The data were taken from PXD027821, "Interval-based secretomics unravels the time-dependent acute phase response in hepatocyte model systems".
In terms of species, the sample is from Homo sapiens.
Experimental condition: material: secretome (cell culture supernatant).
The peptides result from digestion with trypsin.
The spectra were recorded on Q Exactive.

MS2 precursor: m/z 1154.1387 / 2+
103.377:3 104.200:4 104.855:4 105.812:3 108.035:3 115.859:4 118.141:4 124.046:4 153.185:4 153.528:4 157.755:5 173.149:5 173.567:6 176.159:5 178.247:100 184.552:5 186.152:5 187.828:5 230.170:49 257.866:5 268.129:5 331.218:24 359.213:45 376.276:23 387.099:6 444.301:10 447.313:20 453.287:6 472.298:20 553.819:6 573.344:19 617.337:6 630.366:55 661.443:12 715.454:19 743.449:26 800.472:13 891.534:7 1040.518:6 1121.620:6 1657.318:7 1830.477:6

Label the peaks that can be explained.
y1 +K[+229.1629] at 376.276, y2 +A at 447.313, y4 +TI at 661.443, y6 +TE at 891.534, y8 +TE at 1121.620, b1 +[+229.1629]-E at 359.213, b2 +I at 472.298, b3 +T at 573.344, b4 +G at 630.366, b5 +I at 743.449, b6 +G at 800.472, a1 at 331.218, a2 at 444.301, a5 at 715.454, tag ion at 230.170

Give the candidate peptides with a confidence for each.
  [+229.1629]-EITGIGPSTTTETETIAK[+229.1629] (almost certain)

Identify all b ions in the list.
b1, b2, b3, b4, b5 and b6.

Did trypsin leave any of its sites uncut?
No site was missed.